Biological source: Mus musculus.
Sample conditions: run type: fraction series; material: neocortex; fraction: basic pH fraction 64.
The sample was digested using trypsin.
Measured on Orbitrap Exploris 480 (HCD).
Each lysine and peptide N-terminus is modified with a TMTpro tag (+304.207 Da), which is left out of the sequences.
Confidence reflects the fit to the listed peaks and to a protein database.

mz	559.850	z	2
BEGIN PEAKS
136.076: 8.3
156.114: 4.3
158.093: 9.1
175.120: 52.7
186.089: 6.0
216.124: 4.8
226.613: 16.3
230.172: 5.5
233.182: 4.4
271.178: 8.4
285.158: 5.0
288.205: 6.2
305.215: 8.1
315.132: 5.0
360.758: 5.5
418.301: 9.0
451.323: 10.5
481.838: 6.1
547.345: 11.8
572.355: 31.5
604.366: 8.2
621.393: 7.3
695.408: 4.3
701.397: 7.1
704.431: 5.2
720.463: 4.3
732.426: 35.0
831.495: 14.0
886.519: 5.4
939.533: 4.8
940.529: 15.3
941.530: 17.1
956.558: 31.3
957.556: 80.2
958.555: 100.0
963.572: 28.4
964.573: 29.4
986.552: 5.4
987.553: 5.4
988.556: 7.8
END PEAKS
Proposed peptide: LEGQVLR
Certainty: likely, 75%
Other contenders: IEGQVIR - unlikely, 20%
The sequence fits with Ile and with Leu.
Peak labels, taking the likeliest candidate:
y1	175.120
y2	288.205
y5	572.355
y6	701.397
b1	418.301
b2	547.345
b3	604.366
b4	732.426
b5	831.495
y1-NH3	158.093
y2-NH3	271.178
a4	704.431
internal-GQV	285.158
internal-EGQ	315.132
tag ion	305.215